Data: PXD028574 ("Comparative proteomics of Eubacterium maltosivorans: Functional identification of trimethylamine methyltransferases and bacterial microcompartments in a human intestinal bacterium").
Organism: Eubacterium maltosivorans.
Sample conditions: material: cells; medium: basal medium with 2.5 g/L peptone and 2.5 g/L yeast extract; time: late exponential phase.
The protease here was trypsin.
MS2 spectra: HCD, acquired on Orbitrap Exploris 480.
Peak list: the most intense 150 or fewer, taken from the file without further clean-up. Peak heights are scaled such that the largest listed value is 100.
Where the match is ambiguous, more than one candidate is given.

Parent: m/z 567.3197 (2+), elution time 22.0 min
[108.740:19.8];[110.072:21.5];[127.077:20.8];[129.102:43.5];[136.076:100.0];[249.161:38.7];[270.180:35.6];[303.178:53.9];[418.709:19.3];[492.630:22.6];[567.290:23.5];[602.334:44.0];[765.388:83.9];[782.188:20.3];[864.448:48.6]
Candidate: GVIVYAIDQR
Reliability: highly likely
Elemental formula: C51H84N14O15
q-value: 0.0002
Protein match: Alpha/beta hydrolase (CPZ25_019210, A0A4P9CCE6)
Species: Eubacterium maltosivorans
Neutral mass: 1132.625 Da
Ions assigned: 129.102 [a2], 136.076 [immonium Y], 270.180 [b3], 303.178 [y2], 765.388 [y6], 864.448 [y7]